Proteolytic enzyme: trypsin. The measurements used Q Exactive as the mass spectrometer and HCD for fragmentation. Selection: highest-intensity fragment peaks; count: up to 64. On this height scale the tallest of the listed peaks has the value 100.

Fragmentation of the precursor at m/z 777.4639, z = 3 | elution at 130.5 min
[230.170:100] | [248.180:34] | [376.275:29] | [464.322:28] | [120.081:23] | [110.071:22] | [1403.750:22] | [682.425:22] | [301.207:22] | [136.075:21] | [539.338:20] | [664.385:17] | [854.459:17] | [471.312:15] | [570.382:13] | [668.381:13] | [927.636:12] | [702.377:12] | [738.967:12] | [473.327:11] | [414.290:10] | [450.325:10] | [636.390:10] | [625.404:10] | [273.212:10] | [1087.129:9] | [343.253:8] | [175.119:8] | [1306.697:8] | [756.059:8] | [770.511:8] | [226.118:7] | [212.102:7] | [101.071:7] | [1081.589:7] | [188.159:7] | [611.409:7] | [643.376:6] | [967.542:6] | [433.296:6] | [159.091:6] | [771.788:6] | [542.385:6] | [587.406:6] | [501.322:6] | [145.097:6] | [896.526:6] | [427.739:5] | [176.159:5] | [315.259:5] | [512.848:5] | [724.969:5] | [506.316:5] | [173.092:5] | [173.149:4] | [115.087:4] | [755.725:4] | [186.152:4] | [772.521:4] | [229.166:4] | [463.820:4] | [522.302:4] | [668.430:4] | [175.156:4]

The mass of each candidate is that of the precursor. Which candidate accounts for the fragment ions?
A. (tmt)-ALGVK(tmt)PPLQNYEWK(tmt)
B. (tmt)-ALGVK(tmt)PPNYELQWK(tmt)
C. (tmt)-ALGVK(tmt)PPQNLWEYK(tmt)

(tmt)-ALGVK(tmt)PPQNLWEYK(tmt), option C. Totals of matched b and y ions: 14 for A, 11 for B and 20 for C.

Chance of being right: 0.99
Fragment ions: {"101.07": "imm(Q)", "136.08": "imm(Y)", "159.09": "imm(W)", "226.12": "int(PQ)", "230.17": "intact tag", "273.21": "a1", "301.21": "b1", "376.28": "y1", "414.29": "b2", "464.32": "b5²⁺", "471.31": "b3", "512.85": "b6²⁺", "539.34": "y2", "542.39": "a4", "570.38": "b4", "611.41": "int(GVK(tmt)P)", "625.40": "b8²⁺", "668.38": "y3", "682.43": "b9²⁺", "702.38": "y9²⁺", "738.97": "b10²⁺", "771.79": "parent-NH3³⁺", "854.46": "y4", "896.53": "b12²⁺", "927.64": "b5", "967.54": "y5", "1081.59": "y6", "1306.70": "y8", "1403.75": "y9"}